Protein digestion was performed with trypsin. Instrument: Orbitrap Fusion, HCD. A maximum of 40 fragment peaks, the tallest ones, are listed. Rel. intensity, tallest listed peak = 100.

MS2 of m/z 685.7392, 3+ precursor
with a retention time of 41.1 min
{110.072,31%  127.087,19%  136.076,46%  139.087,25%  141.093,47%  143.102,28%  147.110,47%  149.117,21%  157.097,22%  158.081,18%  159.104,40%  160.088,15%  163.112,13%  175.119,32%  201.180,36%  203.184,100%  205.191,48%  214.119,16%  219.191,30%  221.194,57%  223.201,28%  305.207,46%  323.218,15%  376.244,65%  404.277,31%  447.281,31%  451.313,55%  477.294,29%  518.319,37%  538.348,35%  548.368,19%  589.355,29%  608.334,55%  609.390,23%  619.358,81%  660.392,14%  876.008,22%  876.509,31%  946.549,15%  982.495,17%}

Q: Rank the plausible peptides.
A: {"[+304.2054]-AAAAAGTSVK[+304.2054]PIFSR": 0.99}

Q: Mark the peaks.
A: y1 +R = 175.119, y5 = 619.358, b1 +[+304.2054]-A = 376.244, b2 +A = 447.281, b3 +A = 518.319, b4 +A = 589.355, b5 +A = 660.392, tag ion = 305.207